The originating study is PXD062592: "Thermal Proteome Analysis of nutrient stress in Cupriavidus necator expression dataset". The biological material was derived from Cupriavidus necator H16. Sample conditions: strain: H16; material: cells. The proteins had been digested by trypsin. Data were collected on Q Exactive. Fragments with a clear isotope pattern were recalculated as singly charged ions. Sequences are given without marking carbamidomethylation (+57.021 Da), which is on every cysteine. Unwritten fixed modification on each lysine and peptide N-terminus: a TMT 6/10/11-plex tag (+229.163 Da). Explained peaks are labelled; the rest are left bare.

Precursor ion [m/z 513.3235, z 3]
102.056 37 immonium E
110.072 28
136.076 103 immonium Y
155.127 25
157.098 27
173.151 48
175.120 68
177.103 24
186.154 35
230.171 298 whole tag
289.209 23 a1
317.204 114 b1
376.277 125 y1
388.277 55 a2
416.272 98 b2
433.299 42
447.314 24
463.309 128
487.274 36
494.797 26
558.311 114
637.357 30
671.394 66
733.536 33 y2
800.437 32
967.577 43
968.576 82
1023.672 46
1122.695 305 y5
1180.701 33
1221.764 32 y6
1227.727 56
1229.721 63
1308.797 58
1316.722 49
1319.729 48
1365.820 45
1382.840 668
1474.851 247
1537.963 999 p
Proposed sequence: SVPYEKK (probable)
Elemental formula: C63[13C]12H123N12[15N]3O18; Mass error: +0.2 ppm; Cleavage: one end was not made by the enzyme; Order taken from the database: P3-E5